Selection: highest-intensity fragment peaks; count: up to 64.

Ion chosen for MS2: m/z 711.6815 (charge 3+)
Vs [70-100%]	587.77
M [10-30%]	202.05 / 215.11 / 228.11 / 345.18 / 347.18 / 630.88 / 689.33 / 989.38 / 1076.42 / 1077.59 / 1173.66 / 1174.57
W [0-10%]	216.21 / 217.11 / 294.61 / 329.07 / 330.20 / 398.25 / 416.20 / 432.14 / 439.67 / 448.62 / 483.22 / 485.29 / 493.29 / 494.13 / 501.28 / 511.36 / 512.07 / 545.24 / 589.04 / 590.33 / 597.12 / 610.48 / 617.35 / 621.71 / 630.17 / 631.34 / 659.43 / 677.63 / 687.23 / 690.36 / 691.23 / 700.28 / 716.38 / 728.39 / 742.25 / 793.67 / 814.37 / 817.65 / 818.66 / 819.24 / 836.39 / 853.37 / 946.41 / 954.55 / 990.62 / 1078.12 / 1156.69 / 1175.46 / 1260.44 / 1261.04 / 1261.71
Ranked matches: {"TLNSISEQSPSGNEDQVSLK": "very strong"}
Modifications: none
Chemical formula: C87H145N25O37
Calculated monoisotopic mass: 2132.0233 Da
Error: -0.3 ppm
Backbone bonds with an ion: 9 of 19
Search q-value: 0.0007
Observed mass: 2132.023 Da
Peak annotations:
* 215.11 = b2
* 329.07 = b3
* 345.18 = y6++
* 347.18 = y3
* 398.25 = b4-H2O
* 416.20 = b4
* 587.77 = y11++
* 630.88 = y12++
* 689.33 = y6
* 690.36 = y6 iso1
* 728.39 = b7-NH3
* 989.38 = y9
* 1076.42 = y10
* 1077.59 = y10 iso1
* 1173.66 = y11
* 1174.57 = y11 iso1
* 1260.44 = y12

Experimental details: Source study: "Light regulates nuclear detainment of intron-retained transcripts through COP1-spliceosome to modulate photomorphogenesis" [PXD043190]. This one is from Arabidopsis thaliana. Proteolysis was carried out with trypsin. The instrument in this experiment was Orbitrap Fusion; ions were fragmented by HCD. Expect fragment mass errors of up to 0.5 m/z.